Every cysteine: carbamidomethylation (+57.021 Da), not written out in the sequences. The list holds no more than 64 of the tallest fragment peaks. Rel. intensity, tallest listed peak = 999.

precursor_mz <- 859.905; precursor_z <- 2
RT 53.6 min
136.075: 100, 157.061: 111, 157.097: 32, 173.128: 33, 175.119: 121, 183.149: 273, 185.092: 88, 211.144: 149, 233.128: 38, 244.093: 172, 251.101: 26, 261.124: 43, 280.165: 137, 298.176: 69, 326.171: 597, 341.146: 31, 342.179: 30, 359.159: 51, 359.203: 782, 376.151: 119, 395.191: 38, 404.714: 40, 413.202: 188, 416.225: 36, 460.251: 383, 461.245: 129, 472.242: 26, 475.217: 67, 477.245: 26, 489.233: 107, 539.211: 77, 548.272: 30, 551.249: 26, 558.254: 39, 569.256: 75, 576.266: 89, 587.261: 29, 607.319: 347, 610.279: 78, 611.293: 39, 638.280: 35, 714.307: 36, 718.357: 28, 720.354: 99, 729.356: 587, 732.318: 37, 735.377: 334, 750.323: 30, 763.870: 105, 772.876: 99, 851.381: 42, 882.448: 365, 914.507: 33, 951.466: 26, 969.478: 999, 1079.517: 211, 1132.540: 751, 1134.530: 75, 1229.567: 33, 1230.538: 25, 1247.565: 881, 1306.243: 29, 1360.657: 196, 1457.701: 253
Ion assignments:
mz,ion
136.075,imm(Y)
157.061,b2-18
157.097,int(SP-28)
175.119,y1
183.149,int(PL-28)
185.092,int(SP)
211.144,int(PL)
244.093,b3-18
251.101,int(YS)
280.165,int(SPL-18)
298.176,int(SPL)
326.171,int(PLD)
341.146,b4-18
342.179,y3-17
359.159,b4
359.203,y3
413.202,int(SPLD)
460.251,y4
472.242,b5
489.233,int(PLDY)
558.254,y9-17(2+)
569.256,b6-18
576.266,int(PLDYS)
587.261,b6
607.319,y5
718.357,y6-17
720.354,y12-18(2+)
729.356,y12(2+)
732.318,b7-18
735.377,y6
750.323,b7
763.870,y13-18(2+)
772.876,y13(2+)
851.381,p-17(2+)
882.448,y7
951.466,y8-18
969.478,y8
1132.540,y9
1229.567,y10-18
1230.538,y10-17
1247.565,y10
1360.657,y11
1457.701,y12
Best hit: SSSPLDYSFQFTPSR
Match probability: 99%
Modified residues: none; Formula: C77H111N19O26; Theoretical neutral mass: 1717.7948 Da; Share of listed intensity explained: 88%; Organism: Homo sapiens; Residues the ladder does not order: P13-S14

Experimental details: Species: Homo sapiens. Fragmentation method: HCD.